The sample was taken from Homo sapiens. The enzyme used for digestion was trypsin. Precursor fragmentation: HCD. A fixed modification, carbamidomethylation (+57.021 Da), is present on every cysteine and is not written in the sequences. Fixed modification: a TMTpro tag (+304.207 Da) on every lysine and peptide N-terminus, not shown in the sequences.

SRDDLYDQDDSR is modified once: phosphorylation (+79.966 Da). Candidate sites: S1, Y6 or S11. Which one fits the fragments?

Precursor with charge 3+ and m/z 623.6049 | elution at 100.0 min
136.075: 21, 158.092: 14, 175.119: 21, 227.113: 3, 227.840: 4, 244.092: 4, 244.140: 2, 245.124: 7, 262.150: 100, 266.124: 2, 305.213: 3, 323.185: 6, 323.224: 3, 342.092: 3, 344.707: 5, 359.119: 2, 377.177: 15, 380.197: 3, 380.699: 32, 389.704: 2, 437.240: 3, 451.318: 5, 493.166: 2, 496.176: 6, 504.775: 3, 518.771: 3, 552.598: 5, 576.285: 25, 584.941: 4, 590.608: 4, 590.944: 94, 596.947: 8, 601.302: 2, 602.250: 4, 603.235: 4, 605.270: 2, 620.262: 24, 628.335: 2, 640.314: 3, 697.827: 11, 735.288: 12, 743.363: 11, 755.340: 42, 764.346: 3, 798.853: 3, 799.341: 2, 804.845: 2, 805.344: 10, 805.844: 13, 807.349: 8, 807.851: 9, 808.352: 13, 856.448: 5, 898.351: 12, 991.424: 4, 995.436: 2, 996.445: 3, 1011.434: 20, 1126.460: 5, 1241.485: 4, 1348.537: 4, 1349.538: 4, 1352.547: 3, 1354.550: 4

S[+79.9663]RDDLYDQDDSR, modified at S1. On the basis of y7 at 898.351, y8 at 1011.434 and y9 at 1126.460, the site that fits is S1, not Y6. Take y2 at 262.150, y5 at 620.262 and y8 at 1011.434: this evidence fits S1 and not S11.

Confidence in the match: 99%
Fragment assignments: imm. Y = 136.075, y1-NH3 = 158.092, y1 = 175.119, internal DQ = 244.092, y2-H2O = 244.140, y2-NH3 = 245.124, y2 = 262.150, cleaved tag = 305.213, b3-H3PO4 2+ = 323.185, internal DQD = 359.119, y3 = 377.177, b4-H3PO4 2+ = 380.699, b5-H3PO4 2+ = 437.240, b6-H3PO4 2+ = 518.771, b7-H3PO4 2+ = 576.285, prec-H3PO4 3+ = 590.944, y5-H2O = 602.250, y5-NH3 = 603.235, y5 = 620.262, b8-H3PO4 2+ = 640.314, b9-H3PO4 2+ = 697.827, y6 = 735.288, b10-H3PO4 2+ = 755.340, b11-H3PO4 2+ = 798.853, y7 = 898.351, y8 = 1011.434, y9 = 1126.460, y10 = 1241.485